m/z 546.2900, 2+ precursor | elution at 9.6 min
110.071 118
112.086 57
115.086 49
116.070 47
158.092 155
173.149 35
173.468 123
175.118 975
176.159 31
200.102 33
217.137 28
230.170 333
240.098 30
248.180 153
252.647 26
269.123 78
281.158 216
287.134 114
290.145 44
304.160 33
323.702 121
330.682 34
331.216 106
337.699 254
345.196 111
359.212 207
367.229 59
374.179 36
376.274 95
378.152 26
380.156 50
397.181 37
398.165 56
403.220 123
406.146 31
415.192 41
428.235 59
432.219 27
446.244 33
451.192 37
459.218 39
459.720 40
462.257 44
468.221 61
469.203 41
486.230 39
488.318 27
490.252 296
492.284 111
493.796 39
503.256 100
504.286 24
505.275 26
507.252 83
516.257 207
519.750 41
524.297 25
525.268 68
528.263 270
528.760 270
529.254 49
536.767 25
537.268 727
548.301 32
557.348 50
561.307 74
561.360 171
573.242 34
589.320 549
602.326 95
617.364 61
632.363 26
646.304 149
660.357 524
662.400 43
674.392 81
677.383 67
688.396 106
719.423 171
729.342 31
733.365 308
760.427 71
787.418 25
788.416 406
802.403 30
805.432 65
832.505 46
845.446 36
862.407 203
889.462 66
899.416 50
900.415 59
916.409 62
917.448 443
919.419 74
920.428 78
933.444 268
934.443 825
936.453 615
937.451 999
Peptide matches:
1) (tmt)-EMVAQER, confident
Mods: a TMT 6/10/11-plex tag on the N-terminus
Chemical formula: C42[13C]4H79N12[15N]O15S
Monoisotopic mass: 1090.5644 Da
Matched intensity: 32%
Organism: Chaetomium thermophilum
Measured neutral mass: 1090.565 Da
Residues whose order the peaks leave open: none
Peaks accounted for:
| m/z | ion |
|---|---|
| 112.086 | immonium R-NH3 |
| 158.092 | y1-NH3 |
| 175.118 | y1 |
| 230.170 | cleaved tag |
| 287.134 | y2-NH3 |
| 304.160 | y2 |
| 331.216 | a1 |
| 359.212 | b1 |
| 415.192 | y3-NH3 |
| 432.219 | y3 |
| 462.257 | a2 |
| 486.230 | y4-NH3 |
| 490.252 | b2 |
| 503.256 | y4 |
| 589.320 | b3 |
| 602.326 | y5 |
| 632.363 | a4 |
| 660.357 | b4 |
| 733.365 | y6 |
| 788.416 | b5 |

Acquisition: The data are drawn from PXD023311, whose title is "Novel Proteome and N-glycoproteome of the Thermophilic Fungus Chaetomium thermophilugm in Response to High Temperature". In terms of species, the sample is from Thermochaetoides thermophila. Sample details: strain: CGMCC 3.17990; material: mycelium; medium: CCM medium; time: 3 days growth; temperature: 30, 50 and 55 °C mixed in one TMT set; fraction: 1. Proteins were proteolysed with trypsin. Fragmentation by HCD; spectra measured on Q Exactive Plus.